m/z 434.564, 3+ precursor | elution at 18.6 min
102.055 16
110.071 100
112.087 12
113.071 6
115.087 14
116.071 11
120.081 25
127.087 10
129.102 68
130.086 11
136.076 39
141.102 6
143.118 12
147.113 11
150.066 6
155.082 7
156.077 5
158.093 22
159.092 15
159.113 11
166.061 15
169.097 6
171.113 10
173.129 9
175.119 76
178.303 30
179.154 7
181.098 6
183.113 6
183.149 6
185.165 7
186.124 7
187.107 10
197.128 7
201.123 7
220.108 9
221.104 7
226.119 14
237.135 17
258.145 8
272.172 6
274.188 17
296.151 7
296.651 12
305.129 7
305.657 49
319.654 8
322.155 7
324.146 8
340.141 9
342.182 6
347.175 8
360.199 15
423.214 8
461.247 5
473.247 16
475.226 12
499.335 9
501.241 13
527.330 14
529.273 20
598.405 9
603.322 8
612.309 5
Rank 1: VHWYIKDNAR
Estimated probability: 99%
PTMs: none | Elemental formula: C60H88N18O15 | Theoretical neutral mass: 1300.6677 Da | Protein's organism: Scylla paramamosain | Precursor neutral mass: 1300.670 Da | Stretches of unproven order: V1-H2, Y4-I5, N8-A9
Assigned peaks:
m/z 110.07: immonium H
m/z 175.12: y1
m/z 136.08: immonium Y
m/z 158.09: y1-NH3
m/z 237.14: b2
m/z 360.20: y3
m/z 159.09: immonium W
m/z 112.09: immonium R-NH3
m/z 475.23: y4
m/z 423.21: b3
m/z 603.32: y5

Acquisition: The sample under study is from Scylla paramamosain. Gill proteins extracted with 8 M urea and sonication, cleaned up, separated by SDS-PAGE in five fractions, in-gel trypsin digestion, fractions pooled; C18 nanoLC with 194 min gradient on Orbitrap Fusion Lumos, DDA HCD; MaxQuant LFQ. The enzyme used for digestion was trypsin. Instrument: Orbitrap Fusion Lumos, HCD.